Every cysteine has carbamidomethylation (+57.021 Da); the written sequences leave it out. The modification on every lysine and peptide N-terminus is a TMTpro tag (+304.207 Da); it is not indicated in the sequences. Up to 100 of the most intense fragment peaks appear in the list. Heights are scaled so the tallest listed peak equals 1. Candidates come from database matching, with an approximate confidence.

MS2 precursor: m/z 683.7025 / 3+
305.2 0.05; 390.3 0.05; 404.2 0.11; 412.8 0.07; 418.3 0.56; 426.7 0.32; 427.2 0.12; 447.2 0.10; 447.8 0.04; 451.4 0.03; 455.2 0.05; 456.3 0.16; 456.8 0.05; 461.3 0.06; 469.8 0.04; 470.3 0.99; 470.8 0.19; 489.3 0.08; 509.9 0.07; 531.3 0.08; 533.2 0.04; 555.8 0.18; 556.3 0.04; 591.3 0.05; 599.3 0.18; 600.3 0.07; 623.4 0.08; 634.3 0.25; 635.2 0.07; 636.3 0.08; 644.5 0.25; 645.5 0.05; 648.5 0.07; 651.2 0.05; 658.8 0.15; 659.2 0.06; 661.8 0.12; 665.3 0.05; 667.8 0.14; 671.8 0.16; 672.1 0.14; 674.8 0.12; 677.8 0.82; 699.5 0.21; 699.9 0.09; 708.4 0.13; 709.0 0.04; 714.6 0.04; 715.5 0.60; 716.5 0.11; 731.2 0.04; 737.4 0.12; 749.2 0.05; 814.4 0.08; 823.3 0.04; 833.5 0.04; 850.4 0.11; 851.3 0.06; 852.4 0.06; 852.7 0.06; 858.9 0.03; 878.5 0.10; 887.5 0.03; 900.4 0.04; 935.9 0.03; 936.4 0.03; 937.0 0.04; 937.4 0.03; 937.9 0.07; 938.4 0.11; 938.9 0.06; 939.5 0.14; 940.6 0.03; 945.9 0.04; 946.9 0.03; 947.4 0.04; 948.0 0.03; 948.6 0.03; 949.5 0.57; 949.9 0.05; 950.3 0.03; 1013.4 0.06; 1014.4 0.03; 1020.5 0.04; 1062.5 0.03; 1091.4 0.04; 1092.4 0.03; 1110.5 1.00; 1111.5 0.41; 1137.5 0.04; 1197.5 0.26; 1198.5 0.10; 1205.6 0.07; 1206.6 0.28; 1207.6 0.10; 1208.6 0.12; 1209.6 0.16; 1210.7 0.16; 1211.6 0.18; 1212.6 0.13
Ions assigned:
- a1+, 390.3
- y4+, 404.2
- b1+, 418.3
- b5++, 426.7
- b6++, 470.3
- b2+, 531.3
- y5+, 533.2
- y10++, 555.8
- y11++, 599.3
- y6+, 634.3
- y6+ isotope, 635.2
- b3+, 644.5
- b3+ isotope, 645.5
- y12-H2O++, 658.8
- y12++, 667.8
- precursor-H2O+++, 677.8
- b10-H2O++, 699.5
- b10++, 708.4
- b4+, 715.5
- b4+ isotope, 716.5
- y7+, 749.2
- y8+, 850.4
- y8+ isotope, 851.3
- b14-H2O++, 878.5
- b14++, 887.5
- b15++, 938.4
- b6+, 939.5
- b6+ isotope, 940.6
- y9+, 1013.4
- y9+ isotope, 1014.4
- y10+, 1110.5
- y10+ isotope, 1111.5
- y11+, 1197.5
- y11+ isotope, 1198.5
Match: ILLAHSPYTDTEGATR
ID confidence: 0.99
Chemical formula: C84[13C]7H146N22[15N]2O29
Calculated monoisotopic mass: 2048.0863 Da
Mass error: -0.3 ppm
Share of listed intensity explained: 59%
Cleavages seen: 14 of 15
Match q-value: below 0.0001
Protein match: N,N-dimethylformamidase beta subunit-like C-terminal domain-containing protein (KY5_3903c, A0A291QB33)
Protein positions: 425-440
Residues the ladder does not order: G13-A14

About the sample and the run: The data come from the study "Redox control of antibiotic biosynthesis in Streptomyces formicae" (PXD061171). This sample is of Streptomyces formicae origin. Recorded for this sample: material: whole-cell biomass; medium: SFM agar; time: 5 days growth. The enzyme used for digestion was trypsin. Data were collected with CID fragmentation on Orbitrap Eclipse. Low-resolution MS/MS; allow 0.5 m/z on fragment masses.